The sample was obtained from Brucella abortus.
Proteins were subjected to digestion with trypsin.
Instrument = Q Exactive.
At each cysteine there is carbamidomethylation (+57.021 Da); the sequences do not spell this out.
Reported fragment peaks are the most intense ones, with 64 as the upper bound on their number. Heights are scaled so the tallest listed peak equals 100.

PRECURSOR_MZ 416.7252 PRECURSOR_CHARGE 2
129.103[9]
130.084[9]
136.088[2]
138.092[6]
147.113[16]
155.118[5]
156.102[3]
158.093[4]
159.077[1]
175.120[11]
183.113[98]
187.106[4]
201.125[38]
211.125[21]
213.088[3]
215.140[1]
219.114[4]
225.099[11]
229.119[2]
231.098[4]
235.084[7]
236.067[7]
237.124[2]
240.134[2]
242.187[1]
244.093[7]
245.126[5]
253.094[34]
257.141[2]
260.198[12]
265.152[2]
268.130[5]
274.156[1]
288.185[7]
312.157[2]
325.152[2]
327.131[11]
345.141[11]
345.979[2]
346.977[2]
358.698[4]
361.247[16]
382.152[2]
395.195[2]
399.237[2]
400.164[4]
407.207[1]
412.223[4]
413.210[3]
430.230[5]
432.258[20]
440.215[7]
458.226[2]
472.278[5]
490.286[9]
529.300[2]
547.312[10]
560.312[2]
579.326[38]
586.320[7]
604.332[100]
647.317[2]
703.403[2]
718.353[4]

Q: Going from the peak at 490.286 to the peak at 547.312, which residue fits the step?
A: Taking the difference yields 57.026, in agreement with glycine (G), residue mass 57.021.

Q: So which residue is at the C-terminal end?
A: Lysine, symbol K.

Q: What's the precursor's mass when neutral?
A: 831.436 Da, i.e. (m/z − 1.00728) × 2.

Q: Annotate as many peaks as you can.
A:
147.11,y_1 +K
260.20,y_2 +L
361.25,y_3 +T
490.29,y_4 +E
547.31,y_5 +G
274.16,y_5++
604.33,y_6 +G
703.40,y_7 +V
229.12,b_2 +EV
129.10,y_1-H2O
242.19,y_2-H2O
472.28,y_4-H2O
529.30,y_5-H2O
265.15,y_5-H2O++
586.32,y_6-H2O
268.13,b_3-H2O
325.15,b_4-H2O
201.13,a_2
244.09,int. GGE
345.14,int. GGET

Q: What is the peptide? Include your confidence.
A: EVGGETLK 0.99

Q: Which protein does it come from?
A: Alkyl hydroperoxide reductase C (ahpC, Q578J3), residues 175 to 182.